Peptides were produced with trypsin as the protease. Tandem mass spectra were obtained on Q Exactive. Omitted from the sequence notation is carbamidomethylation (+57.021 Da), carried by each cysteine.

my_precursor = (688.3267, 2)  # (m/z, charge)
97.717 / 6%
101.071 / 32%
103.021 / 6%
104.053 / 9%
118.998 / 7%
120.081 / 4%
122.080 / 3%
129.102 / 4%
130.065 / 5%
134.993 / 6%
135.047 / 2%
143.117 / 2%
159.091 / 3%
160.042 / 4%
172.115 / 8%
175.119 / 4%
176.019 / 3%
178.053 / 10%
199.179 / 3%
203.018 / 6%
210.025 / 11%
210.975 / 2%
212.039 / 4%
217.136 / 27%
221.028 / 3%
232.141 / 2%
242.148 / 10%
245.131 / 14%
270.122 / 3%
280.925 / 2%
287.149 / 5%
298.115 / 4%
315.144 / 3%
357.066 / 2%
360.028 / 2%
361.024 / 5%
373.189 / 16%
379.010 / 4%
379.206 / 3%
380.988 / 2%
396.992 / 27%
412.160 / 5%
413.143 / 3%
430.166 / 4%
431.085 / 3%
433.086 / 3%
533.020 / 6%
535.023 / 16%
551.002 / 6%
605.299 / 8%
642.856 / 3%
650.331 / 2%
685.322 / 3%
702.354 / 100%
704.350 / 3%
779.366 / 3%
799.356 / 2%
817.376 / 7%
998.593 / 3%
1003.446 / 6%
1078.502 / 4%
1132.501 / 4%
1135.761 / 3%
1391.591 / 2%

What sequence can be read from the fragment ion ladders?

The precursor appears at m/z 688.3267 with charge 2+; its neutral mass is 1374.639 Da.

y ladder as read from the C-terminus, with water plus a proton (19.018) as the base:
y1 175.119: +156.101 = R
y2 232.141: +57.022 = G
y3 379.206: +147.065 = F
y5 605.299: +226.093 = a gap that may be E + P (this step gives no order)
y6 702.354: +97.055 = P
y7 817.376: +115.022 = D
y8 1003.446: +186.070 = W
End of the y ladder to MH+: 372.20 = a gap that this step does not resolve

The b-ion series, read from the N-terminus, with a start of 1.007 (one proton):
b2 245.131: +244.124 = a gap that may be F + P, or L/I + M (this step gives no order)
b3 373.189: +128.058 = Q

Partial sequence: [244.124]QWDP[226.093]FGR.

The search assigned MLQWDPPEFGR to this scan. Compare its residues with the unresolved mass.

Gap 244.124 -> ML (244.125)
Gap 226.093 -> PE (226.095)
Total: 1374.639 Da calculated, 1374.639 Da from the precursor.

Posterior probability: 99%
Fragment ions: {"y1": 175.119, "y2": 232.141, "y3": 379.206, "y5": 605.299, "y6": 702.354, "y7": 817.376, "y8": 1003.446, "b2": 245.131, "b3": 373.189, "y6-NH3": 685.322, "a2": 217.136, "int. LQ": 242.148, "int. QW-CO": 287.149, "int. QW": 315.144, "Imm-Q": 101.071, "Imm-M": 104.053, "Imm-F": 120.081, "Imm-W": 159.091}